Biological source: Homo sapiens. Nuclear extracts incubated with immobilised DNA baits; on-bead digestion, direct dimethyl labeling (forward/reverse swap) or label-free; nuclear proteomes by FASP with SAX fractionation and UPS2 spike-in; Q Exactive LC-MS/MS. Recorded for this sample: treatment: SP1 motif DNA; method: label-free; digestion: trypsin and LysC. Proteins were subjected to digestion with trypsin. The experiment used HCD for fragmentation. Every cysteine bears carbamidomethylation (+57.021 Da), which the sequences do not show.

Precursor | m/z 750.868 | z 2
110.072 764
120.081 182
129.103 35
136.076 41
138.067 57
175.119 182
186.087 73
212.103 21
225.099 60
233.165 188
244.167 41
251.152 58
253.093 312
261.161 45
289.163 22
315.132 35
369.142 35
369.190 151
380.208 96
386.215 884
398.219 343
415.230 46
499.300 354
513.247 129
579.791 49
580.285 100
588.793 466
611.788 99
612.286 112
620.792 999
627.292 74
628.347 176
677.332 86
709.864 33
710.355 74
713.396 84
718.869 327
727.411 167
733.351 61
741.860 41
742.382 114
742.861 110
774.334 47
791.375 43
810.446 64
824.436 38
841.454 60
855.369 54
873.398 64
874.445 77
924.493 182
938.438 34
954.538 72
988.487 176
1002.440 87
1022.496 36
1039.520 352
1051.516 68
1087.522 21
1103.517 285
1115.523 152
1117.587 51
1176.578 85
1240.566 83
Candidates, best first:
- FLHDNM[+15.9949]VEIPNR - 99%
Monoisotopic mass: 1499.7191 Da
Explained intensity: 85%
Source protein: DNA ligase 3 (LIG3, P49916)
Species: Homo sapiens
What each peak is: 175.119 (y1), 289.163 (y2), 386.215 (y3), 499.300 (y4), 628.347 (y5), 727.411 (y6), 874.445 (y7), 988.487 (y8), 1103.517 (y9), 1240.566 (y10), 620.792 (y10^2), 677.332 (y11^2), 261.161 (b2), 398.219 (b3), 513.247 (b4), 627.292 (b5), 774.334 (b6), 873.398 (b7), 1002.440 (b8), 1115.523 (b9), 369.190 (y3-NH3), 810.446 (y7-CH4SO), 924.493 (y8-CH4SO), 1039.520 (y9-CH4SO), 1176.578 (y10-CH4SO), 588.793 (y10-CH4SO^2), 611.788 (y10-H2O^2), 612.286 (y10-NH3^2), 380.208 (b3-H2O), 938.438 (b8-CH4SO), 233.165 (a2), 1087.522 (a9), 718.869 (p-CH4SO^2), 741.860 (p-H2O^2), 212.103 (int. PN), 225.099 (int. HD-CO), 251.152 (int. LH), 253.093 (int. HD), 110.072 (imm. H), 120.081 (imm. F)